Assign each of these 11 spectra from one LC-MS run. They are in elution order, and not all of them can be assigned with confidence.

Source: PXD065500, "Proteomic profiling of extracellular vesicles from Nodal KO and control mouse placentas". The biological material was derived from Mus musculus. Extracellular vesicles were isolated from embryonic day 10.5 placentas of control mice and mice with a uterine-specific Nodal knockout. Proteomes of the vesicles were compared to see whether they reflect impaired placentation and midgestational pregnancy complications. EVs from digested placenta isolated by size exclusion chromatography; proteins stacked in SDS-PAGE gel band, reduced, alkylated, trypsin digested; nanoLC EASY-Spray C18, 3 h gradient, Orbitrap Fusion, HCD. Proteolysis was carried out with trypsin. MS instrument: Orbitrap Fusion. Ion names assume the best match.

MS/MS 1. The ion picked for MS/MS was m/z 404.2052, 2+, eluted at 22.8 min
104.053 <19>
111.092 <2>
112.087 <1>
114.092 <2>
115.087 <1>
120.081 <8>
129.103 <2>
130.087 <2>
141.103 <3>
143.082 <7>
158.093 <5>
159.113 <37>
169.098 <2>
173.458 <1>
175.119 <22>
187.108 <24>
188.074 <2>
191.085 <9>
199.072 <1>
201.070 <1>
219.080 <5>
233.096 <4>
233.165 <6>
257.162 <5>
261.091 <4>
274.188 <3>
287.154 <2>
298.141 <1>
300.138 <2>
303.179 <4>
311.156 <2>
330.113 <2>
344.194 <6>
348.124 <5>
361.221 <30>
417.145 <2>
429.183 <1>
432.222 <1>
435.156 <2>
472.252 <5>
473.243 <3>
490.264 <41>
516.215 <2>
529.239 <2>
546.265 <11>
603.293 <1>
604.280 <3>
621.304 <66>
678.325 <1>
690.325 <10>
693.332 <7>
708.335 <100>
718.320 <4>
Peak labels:
y1 175.119
y2 274.188
y3 361.221
y4 490.264
y5 621.304
y5++ 311.156
y6 708.335
b2 187.108
y1-NH3 158.093
y2-NH3 257.162
y3-NH3 344.194
y4-H2O 472.252
y5-H2O 603.293
y5-NH3 604.280
y6-H2O 690.325
b2-H2O 169.098
b3-H2O 300.138
b4-H2O 429.183
b5-H2O 516.215
a2 159.113
internal-SM-CO 191.085
internal-SM-H2O 201.070
internal-SM 219.080
internal-ME-CO 233.096
internal-ME 261.091
internal-SME-H2O 330.113
internal-SME 348.124
internal-SMES 435.156
M immonium 104.053
R-NH3 immonium 112.087
Candidate sequences:
1) VSMESVR - 99%
Modified residues: none | Precursor error: +0.3 ppm | Cleavages seen: 6 of 6 | Source protein: Alpha-2-macroglobulin-P (A2m, Q6GQT1) | Organism: Mus musculus | Neutral mass: 806.396 Da | Residues whose order the peaks leave open: none

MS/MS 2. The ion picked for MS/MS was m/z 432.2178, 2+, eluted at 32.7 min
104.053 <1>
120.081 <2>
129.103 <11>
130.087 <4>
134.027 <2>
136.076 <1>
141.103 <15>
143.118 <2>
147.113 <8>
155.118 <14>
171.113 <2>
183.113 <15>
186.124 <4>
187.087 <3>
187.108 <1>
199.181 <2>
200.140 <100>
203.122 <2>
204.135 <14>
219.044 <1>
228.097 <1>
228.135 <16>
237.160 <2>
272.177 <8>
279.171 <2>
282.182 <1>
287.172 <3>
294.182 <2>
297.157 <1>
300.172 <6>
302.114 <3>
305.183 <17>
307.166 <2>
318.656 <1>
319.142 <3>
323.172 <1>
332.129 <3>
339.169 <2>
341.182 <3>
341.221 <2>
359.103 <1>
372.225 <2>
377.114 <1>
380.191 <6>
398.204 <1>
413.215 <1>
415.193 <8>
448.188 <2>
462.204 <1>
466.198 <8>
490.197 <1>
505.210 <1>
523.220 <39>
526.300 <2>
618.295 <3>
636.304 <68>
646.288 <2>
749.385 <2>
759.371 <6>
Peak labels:
y1 147.113
y2 204.135
y3 305.183
y4 466.198
y5 523.220
y6 636.304
y6++ 318.656
y7 749.385
b2 228.135
b3 341.221
y1-H2O 129.103
y1-NH3 130.087
y2-H2O 186.124
y2-NH3 187.108
y3-H2O 287.172
y4-H2O 448.188
y5-H2O 505.210
y6-H2O 618.295
a2 200.140
internal-LG-CO 143.118
internal-LG 171.113
internal-GC[+58.0055] 219.044
internal-LGC[+58.0055] 332.129
internal-GC[+58.0055]TG 377.114
Candidate sequences:
1) NILGC[+58.0055]TGK - 90%
Source protein: 3 beta-hydroxysteroid dehydrogenase/Delta 5-->4-isomerase type 6 (Hsd3b6, O35469) | Organism: Mus musculus | Neutral mass: 862.421 Da

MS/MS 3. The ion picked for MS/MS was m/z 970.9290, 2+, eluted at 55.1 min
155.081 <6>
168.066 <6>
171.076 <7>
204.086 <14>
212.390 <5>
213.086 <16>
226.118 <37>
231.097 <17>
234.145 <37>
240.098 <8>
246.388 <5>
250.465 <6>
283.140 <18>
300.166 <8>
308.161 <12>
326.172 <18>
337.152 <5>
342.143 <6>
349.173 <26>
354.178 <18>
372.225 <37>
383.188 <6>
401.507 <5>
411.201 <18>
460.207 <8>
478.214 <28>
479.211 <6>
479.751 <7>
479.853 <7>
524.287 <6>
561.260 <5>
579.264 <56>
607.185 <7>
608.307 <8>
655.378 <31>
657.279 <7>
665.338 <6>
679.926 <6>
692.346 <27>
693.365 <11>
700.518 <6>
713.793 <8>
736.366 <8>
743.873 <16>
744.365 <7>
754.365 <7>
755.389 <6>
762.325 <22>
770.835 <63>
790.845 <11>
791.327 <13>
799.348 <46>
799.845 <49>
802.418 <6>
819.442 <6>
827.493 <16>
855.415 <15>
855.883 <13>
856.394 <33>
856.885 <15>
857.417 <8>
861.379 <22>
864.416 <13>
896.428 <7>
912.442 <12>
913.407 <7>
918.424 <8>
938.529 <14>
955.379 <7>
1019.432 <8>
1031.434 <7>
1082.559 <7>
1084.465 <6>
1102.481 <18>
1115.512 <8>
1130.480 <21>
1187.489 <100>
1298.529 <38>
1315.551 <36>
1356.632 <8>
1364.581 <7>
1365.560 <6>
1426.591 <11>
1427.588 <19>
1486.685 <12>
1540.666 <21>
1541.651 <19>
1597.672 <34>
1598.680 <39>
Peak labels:
y2 234.145
y3 349.173
y4 478.214
y5 579.264
y6 692.346
y7 855.415
y8 912.442
y10 1130.480
y11 1187.489
y12 1315.551
y14 1540.666
y14++ 770.835
y15 1597.672
y15++ 799.348
y16++ 855.883
b2 231.097
b7 754.365
y4-H2O 460.207
y5-H2O 561.260
y12-NH3 1298.529
y13-NH3 1426.591
y13-NH3++ 713.793
y14-NH3++ 762.325
y15-NH3++ 790.845
b2-H2O 213.086
b3-H2O 326.172
b4-H2O 383.188
b6-H2O 608.307
b7-H2O 736.366
b9-NH3 955.379
internal-GP 155.081
internal-PQ 226.118
internal-GPQ 283.140
internal-PQQ 354.178
internal-GPQQ 411.201
y4 13C 479.211
y15++ 13C 799.845
y13-NH3 13C 1427.588
y14 13C 1541.651
y15 13C 1598.680
Candidate sequences:
1) ETIGPQQGC[+58.0055]GGYLTEDSK - 90%
Source protein: Cubilin (Cubn, Q9JLB4) | Organism: Mus musculus | Neutral mass: 1939.843 Da

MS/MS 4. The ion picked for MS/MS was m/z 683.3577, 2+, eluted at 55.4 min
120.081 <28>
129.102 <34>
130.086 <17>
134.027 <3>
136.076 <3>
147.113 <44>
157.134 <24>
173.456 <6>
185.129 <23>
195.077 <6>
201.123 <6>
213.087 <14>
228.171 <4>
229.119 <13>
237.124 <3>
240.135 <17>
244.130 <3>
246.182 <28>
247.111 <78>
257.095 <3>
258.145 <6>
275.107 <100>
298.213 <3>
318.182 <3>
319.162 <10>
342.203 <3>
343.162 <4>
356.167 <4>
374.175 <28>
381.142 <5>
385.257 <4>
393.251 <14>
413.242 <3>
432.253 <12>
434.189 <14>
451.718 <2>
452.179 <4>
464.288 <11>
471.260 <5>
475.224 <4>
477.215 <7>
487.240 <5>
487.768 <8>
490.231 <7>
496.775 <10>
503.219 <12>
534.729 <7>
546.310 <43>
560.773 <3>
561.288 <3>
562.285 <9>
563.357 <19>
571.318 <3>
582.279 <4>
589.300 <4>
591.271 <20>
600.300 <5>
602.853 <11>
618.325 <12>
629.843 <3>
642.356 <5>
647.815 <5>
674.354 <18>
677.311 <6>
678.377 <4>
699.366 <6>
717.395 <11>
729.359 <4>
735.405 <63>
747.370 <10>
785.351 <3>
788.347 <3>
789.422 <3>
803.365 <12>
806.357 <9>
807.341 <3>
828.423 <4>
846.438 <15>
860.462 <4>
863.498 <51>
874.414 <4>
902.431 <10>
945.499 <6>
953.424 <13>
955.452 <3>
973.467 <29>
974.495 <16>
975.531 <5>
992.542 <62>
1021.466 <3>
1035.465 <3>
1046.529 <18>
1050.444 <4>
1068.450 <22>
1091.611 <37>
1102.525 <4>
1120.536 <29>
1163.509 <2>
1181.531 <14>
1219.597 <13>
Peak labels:
y1 147.113
y2 246.182
y3 393.251
y4 464.288
y5 563.357
y6 678.377
y7 735.405
y8 863.498
y8++ 432.253
y9 992.542
y9++ 496.775
y10 1091.611
y10++ 546.310
y11++ 602.853
b2 275.107
b3 374.175
b4 503.219
b7 803.365
b8 902.431
b8++ 451.718
b9 973.467
b9++ 487.240
b10 1120.536
b10++ 560.773
b11 1219.597
y1-H2O 129.102
y1-NH3 130.086
y2-H2O 228.171
y7-H2O 717.395
y9-H2O++ 487.768
b2-H2O 257.095
b3-H2O 356.167
b7-H2O 785.351
b9-H2O 955.452
b10-H2O 1102.525
a1 134.027
a2 247.111
a4 475.224
precursor-H2O++ 674.354
internal-VE-CO 201.123
internal-VE 229.119
internal-EK-H2O 240.135
internal-EK 258.145
internal-VAF 318.182
internal-LVE 342.203
internal-GDVA 343.162
F immonium 120.081
Candidate sequences:
1) C[+58.0055]LVEKGDVAFVK - 90%
Neutral mass: 1364.701 Da

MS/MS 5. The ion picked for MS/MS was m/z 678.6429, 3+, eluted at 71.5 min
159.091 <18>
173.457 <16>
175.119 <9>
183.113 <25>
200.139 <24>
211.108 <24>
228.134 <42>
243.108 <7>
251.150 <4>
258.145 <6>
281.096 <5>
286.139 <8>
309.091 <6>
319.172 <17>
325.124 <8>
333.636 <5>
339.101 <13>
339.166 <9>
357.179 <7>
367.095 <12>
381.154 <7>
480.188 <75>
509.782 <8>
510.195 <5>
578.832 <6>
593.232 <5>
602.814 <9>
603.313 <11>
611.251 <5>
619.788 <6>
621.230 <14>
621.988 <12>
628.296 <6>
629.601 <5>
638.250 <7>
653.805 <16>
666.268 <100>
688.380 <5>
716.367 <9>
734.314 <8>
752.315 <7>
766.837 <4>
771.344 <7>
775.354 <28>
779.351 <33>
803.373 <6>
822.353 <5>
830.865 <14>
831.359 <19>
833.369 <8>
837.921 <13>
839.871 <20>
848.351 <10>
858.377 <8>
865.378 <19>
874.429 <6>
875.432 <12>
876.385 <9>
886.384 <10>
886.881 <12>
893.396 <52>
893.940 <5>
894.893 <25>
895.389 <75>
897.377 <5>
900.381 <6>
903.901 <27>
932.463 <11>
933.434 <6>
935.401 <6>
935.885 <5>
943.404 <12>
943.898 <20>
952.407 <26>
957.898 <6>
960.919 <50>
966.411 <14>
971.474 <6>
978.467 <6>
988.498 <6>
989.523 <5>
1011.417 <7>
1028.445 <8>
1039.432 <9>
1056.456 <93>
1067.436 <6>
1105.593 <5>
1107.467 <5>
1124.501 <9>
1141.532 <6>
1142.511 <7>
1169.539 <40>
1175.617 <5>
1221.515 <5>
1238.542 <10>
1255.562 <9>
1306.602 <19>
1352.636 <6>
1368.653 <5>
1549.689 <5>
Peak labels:
y1 175.119
y3 319.172
y4 480.188
y5 666.268
y5++ 333.636
y6 779.351
y7 893.396
y8 1056.456
y9 1169.539
y10 1306.602
y10++ 653.805
y12 1549.689
y12++ 775.354
y13++ 839.871
y14++ 903.901
y15++ 960.919
b2 228.134
b7 865.378
b8 978.467
b9 1141.532
b10 1255.562
b10++ 628.296
b11 1368.653
b13++ 858.377
y5-NH3++ 325.124
y8-NH3 1039.432
y12-NH3++ 766.837
y13-H2O++ 830.865
y13-NH3++ 831.359
y14-H2O++ 894.893
y14-NH3++ 895.389
y15-NH3++ 952.407
b2-NH3 211.108
b3-NH3 339.166
b7-NH3 848.351
b9-NH3 1124.501
b10-NH3 1238.542
a2 200.139
internal-NQ 243.108
internal-HI 251.150
internal-NEH 381.154
internal-ENEH 510.195
W immonium 159.091
Candidate sequences:
1) LNQENEHIYNLWC[+58.0055]SGR - 90%
Source protein: PAT complex subunit CCDC47 (Ccdc47, Q9D024) | Organism: Mus musculus | Neutral mass: 2032.907 Da

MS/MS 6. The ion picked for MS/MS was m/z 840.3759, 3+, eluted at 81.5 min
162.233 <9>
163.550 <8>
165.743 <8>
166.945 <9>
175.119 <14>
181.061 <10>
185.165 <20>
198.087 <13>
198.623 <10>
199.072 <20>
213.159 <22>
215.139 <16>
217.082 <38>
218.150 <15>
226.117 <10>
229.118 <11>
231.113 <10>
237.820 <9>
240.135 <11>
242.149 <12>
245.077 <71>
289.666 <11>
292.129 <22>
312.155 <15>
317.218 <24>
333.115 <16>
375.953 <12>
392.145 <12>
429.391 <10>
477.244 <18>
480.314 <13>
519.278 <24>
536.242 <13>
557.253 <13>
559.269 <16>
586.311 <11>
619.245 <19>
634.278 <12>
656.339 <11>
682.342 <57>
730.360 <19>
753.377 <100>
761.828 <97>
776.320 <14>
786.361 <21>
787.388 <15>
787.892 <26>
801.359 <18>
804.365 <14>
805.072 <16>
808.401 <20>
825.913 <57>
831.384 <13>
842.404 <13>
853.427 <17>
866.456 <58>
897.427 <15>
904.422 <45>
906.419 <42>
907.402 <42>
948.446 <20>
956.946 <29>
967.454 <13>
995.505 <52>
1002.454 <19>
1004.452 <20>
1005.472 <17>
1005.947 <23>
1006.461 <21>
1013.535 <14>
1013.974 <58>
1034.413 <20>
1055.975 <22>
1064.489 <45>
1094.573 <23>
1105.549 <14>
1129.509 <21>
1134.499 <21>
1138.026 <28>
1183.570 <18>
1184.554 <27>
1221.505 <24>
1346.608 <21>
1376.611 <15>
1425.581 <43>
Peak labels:
y2 218.150
y3 317.218
y5 519.278
y6 682.342
y7 753.377
y8 866.456
y9 995.505
y10 1094.573
y15++ 825.913
y16++ 906.419
y17++ 956.946
y18++ 1013.974
y19++ 1064.489
y20++ 1138.026
b2 245.077
b3 392.145
y19-NH3++ 1055.975
y20-NH3++ 1129.509
a2 217.082
internal-EV 229.118
internal-PSDKE 557.253
Candidate sequences:
1) DEFTNTC[+58.0055]PSDKEVEIAYSDVAK - 90%
Source protein: Chloride intracellular channel protein 4 (Clic4, Q9QYB1) | Organism: Mus musculus | Neutral mass: 2518.106 Da

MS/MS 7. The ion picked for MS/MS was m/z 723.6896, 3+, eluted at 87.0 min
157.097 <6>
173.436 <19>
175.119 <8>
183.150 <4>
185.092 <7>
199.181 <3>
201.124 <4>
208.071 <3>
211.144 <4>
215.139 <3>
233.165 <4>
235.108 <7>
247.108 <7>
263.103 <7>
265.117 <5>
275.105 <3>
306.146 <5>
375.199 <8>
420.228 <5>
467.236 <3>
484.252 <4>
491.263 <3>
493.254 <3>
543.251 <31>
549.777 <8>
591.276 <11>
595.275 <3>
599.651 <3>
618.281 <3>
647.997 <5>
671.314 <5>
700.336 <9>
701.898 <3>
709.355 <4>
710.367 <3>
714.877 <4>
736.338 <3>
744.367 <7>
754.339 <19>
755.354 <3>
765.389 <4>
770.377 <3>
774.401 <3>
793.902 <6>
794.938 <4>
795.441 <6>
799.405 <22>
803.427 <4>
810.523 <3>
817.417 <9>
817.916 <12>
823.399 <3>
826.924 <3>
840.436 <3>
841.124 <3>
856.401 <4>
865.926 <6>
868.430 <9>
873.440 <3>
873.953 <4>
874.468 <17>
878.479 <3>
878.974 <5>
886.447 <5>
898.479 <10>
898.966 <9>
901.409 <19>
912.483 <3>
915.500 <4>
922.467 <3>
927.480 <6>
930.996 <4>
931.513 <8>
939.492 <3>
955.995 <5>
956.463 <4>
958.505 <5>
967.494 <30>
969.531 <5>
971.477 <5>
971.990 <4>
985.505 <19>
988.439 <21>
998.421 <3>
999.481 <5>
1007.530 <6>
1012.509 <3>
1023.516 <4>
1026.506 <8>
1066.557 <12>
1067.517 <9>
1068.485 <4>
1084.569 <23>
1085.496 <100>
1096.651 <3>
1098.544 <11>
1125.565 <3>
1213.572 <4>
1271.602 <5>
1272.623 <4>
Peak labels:
y1 175.119
y3 375.199
y5 591.276
y6 754.339
y7 901.409
y8 988.439
y9 1085.496
y9++ 543.251
y11 1271.602
b6 700.336
b7 799.405
b8 898.479
b9 985.505
b9++ 493.254
b10 1084.569
y6-H2O 736.338
b9-H2O 967.494
b9-H2O++ 484.252
b10-H2O 1066.557
internal-PS-CO 157.097
internal-PS 185.092
internal-SF 235.108
internal-YT-H2O 247.108
internal-YT 265.117
internal-PVVDC[+58.0055]V 671.314
y6 13C 755.354
y11 13C 1272.623
Candidate sequences:
1) KPVVDC[+58.0055]VVSVPSFYTDAER - 90%
Source protein: Heat shock 70 kDa protein 4 (Hspa4, Q61316) | Organism: Mus musculus | Neutral mass: 2168.047 Da

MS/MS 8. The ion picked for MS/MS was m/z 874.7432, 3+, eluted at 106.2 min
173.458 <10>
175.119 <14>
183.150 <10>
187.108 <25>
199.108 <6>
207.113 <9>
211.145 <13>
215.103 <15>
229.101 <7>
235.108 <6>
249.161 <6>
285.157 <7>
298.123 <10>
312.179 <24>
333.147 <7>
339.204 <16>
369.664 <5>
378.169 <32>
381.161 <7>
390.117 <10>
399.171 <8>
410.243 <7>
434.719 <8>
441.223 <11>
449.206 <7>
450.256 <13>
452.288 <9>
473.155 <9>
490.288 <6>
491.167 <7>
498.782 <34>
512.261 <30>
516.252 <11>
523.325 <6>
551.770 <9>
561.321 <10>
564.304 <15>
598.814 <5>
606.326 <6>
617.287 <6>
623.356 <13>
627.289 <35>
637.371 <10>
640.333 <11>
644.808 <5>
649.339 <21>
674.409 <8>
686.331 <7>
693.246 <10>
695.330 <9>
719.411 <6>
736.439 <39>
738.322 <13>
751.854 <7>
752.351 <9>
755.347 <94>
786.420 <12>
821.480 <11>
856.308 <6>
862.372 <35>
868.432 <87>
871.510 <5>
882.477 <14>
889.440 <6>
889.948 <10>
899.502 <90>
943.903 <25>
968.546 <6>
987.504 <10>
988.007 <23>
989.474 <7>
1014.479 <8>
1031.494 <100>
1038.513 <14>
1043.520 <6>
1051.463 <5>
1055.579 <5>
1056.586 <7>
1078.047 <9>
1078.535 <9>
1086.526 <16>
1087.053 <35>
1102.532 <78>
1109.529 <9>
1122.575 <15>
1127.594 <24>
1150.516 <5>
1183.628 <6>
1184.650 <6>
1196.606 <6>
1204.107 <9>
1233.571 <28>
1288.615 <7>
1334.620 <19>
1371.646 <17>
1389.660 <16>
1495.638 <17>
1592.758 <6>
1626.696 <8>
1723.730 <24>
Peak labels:
y1 175.119
y2 312.179
y3 441.223
y4 512.261
y5 627.289
y6 755.347
y7 868.432
y7++ 434.719
y8 1031.494
y8++ 516.252
y9 1102.532
y9++ 551.770
y10 1233.571
y10++ 617.287
y11 1334.620
y12 1495.638
y14 1723.730
y14++ 862.372
y15++ 943.903
b2 211.145
b4 452.288
b5 523.325
b6 637.371
b7 736.439
b8 899.502
b10 1127.594
b11 1288.615
b12 1389.660
y6-NH3 738.322
y6-NH3++ 369.664
y8-NH3 1014.479
b7-NH3 719.411
b8-NH3 882.477
b12-H2O 1371.646
a2 183.150
a8 871.510
internal-AY-CO 207.113
internal-PM 229.101
internal-AY 235.108
internal-ANV 285.157
internal-PLQ 339.204
internal-PMC[+58.0055] 390.117
internal-PLQA 410.243
internal-PMC[+58.0055]T 491.167
internal-PLQANV 623.356
internal-PMC[+58.0055]TMA 693.246
Candidate sequences:
1) LPLQANVYPMC[+58.0055]TMAYIQDAEHR - 90%
Source protein: Alpha-mannosidase 2 (Man2a1, P27046) | Organism: Mus musculus | Neutral mass: 2621.208 Da
Probable co-eluting peptide: DVYAPTPVHDDVQQSFFLAETLK [z=3] - b2 215.103, b3 378.169, b4 449.206, y4 490.288, y5 561.321, y6 674.409, y7 821.480, y8 968.546, y9 1055.579, y10 1183.628

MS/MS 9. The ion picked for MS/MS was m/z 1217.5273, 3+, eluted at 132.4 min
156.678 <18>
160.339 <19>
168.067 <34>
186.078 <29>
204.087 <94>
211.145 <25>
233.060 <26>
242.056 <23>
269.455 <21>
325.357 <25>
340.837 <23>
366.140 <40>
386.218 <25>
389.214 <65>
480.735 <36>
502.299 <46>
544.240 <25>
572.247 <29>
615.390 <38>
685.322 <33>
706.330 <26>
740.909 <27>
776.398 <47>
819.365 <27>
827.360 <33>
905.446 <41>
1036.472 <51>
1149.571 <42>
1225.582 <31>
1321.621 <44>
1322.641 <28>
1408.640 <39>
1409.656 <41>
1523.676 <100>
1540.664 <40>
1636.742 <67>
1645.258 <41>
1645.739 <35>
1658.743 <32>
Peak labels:
y3 389.214
y4 502.299
y5 615.390
y6 776.398
y7 905.446
y8 1036.472
y9 1149.571
y11 1321.621
y12 1408.640
y13 1523.676
y14 1636.742
y28++ 1645.258
b2 233.060
b5 572.247
b6 685.322
a5 544.240
internal-PI 211.145
y11 13C 1322.641
y12 13C 1409.656
y28++ 13C 1645.739
Candidate sequences:
1) AC[+58.0055]EPIIQNFC[+58.0055]HDVADNQIDSGDLMEC[+58.0055]LIQNK - 90%
Source protein: Golgi apparatus protein 1 (Glg1, Q61543) | Organism: Mus musculus | Neutral mass: 3649.560 Da

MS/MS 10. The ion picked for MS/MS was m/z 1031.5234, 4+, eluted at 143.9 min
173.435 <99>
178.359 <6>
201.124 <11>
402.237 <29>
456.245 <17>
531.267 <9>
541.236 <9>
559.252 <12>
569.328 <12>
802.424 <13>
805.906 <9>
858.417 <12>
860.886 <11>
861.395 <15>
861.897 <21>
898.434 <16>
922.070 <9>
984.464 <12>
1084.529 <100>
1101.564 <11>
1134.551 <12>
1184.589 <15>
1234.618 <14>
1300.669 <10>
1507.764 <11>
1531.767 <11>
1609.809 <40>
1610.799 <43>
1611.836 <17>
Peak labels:
y4 402.237
y9 984.464
y15 1609.809
y16++ 898.434
y20++ 1084.529
y22++ 1184.589
b2 201.124
b8 802.424
b5-H2O 456.245
b6-H2O 569.328
internal-PSSTW 559.252
y15 13C 1610.799
Candidate sequences:
1) TVSSVLQSGFYSLSSLVTVPSSTWPSQTVIC[+58.0055]NVAHPASK - 60%
Neutral mass: 4122.064 Da

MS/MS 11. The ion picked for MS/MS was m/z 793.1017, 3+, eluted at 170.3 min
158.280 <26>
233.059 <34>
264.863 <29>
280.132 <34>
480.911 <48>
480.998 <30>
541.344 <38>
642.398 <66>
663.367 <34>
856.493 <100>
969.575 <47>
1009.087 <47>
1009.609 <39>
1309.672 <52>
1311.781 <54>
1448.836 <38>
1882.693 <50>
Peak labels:
y5 541.344
y6 642.398
y8 856.493
y9 969.575
y13 1311.781
y14 1448.836
y20++ 1009.087
b2 233.059
b13 1309.672
Candidate sequences:
1) AC[+58.0055]QGISVVIHTAAVIDVTGVIPR - 90%
Neutral mass: 2376.283 Da